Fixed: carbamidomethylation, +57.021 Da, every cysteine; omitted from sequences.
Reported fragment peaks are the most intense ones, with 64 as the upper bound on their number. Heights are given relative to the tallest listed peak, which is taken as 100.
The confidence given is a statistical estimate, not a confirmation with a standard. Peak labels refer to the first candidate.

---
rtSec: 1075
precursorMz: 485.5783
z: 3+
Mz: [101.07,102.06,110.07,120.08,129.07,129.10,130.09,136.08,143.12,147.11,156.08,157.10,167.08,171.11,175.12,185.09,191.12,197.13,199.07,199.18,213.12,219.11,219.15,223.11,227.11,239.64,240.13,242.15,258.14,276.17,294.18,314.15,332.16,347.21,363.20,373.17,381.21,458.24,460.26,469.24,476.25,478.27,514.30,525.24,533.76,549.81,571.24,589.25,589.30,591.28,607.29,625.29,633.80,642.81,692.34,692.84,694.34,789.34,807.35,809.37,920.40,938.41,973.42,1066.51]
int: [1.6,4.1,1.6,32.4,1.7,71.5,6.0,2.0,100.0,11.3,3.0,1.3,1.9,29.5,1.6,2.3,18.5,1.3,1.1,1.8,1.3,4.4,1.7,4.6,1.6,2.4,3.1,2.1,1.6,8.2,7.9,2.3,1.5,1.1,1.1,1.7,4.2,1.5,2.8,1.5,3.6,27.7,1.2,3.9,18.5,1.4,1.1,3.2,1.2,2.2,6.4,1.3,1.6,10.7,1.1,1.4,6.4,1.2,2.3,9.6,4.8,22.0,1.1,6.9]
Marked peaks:
imm(E)	102.06
imm(F)	120.08
y1-H2O	129.10
y1-NH3	130.09
a2	143.12
y1	147.11
internal PS-CO	157.10
internal PS-H2O	167.08
b2	171.11
internal PS	185.09
internal AF-CO	191.12
internal AF	219.11
y4 2+	239.64
internal KE-H2O	240.13
b3	242.15
internal KE	258.14
y2-H2O	276.17
y2	294.18
internal PSF-H2O	314.15
internal PSF	332.16
internal AFK	347.21
y3-H2O	363.20
internal KED	373.17
y3	381.21
y4-H2O	460.26
internal AFKE	476.25
y4	478.27
y9-NH3 2+	525.24
y9 2+	533.76
y5-H2O	589.30
y10 2+	607.29
y11-H2O 2+	633.80
y11 2+	642.81
y12 2+	692.34
y12 2+ isotope	692.84
y6	694.34
y7	809.37
y8-H2O	920.40
y8	938.41
y9	1066.51
Putative peptide: AVAFKEDSEPSFK
Reliability: 99%
Elemental formula: C66H99N15O22
Monoisotopic mass: 1453.7089 Da
Cleavages seen: 11 of 12
Stretches of unproven order: S8-E9

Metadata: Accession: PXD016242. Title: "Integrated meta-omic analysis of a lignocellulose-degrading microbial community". Experimental condition: organism: SEM1b microbial consortium (Ruminiclostridium thermocellum, Coprothermobacter proteolyticus, Methanothermobacter thermautotrophicus and others); material: cells from culture; medium: spruce cellulose medium; time: 38 h. The peptides result from digestion with trypsin. Acquisition details: instrument Q Exactive, fragmentation HCD.